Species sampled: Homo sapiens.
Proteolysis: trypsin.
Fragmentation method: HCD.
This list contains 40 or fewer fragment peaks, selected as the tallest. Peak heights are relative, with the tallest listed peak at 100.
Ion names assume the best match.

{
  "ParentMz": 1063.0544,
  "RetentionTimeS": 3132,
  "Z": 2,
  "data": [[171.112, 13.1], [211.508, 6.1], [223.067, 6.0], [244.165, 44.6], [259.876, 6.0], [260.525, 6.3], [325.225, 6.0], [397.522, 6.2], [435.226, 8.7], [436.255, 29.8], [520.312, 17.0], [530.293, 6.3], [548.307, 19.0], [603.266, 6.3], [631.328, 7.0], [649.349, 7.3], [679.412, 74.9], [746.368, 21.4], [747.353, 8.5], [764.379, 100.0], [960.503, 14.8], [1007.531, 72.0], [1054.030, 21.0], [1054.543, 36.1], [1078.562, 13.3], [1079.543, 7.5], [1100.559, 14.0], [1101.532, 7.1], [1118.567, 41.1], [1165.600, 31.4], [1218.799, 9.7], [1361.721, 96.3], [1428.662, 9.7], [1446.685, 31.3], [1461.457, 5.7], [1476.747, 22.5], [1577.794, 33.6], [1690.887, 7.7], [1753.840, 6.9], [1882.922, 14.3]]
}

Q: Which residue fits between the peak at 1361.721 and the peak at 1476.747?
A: Taking the difference yields 115.026, in agreement with aspartate (D), residue mass 115.027.

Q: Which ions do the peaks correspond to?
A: 244.17 is y_2 | 679.41 is y_6 | 1007.53 is y_9 | 1078.56 is y_10 | 1165.60 is y_11 | 1361.72 is y_13 | 1476.75 is y_14 | 1577.79 is y_15 | 1690.89 is y_16 | 171.11 is b_1 | 435.23 is b_3 | 548.31 is b_4 | 649.35 is b_5 | 764.38 is b_6 | 960.50 is b_8 | 1118.57 is b_10 | 1446.69 is b_13 | 530.29 is b_4-H2O | 746.37 is b_6-H2O | 747.35 is b_6-NH3 | 1100.56 is b_10-H2O | 1101.53 is b_10-NH3 | 1428.66 is b_13-H2O | 520.31 is a_4 | 1054.54 is precursor-NH3²⁺ | 436.26 is internal PPLQ

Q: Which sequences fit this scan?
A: (ac)-KTYITDPVSAPC(cam)APPLQPK (99%)